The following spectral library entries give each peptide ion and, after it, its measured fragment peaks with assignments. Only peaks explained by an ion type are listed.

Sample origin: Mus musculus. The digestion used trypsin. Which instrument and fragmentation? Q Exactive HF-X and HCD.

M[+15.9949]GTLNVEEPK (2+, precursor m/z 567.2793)
84.045	15	immonium E-H2O
84.081	28	immonium K-NH3
86.097	40	immonium L/I
87.056	8	immonium N
102.055	10	immonium E
129.102	62	y1-H2O
130.086	17	y1-NH3
141.066	21	b2-CH4SO
147.113	33	y1
159.077	7	int GT
177.069	10	a2
205.064	72	b2
226.155	22	y2-H2O
242.113	12	b3-CH4SO
244.165	100	y2
288.102	12	b3-H2O
306.111	18	b3
355.196	25	y3-H2O
373.209	9	y3
456.248	8	y8-H2O^2
484.237	11	y4-H2O
502.249	16	y4
535.280	26	parent-CH4SO^2
558.273	12	parent-H2O^2
601.309	9	y5
698.332	8	y6-NH3
715.364	37	y6
826.393	9	b8-CH4SO
828.444	30	y7
929.486	11	y8
986.507	8	y9
How sure: 0.99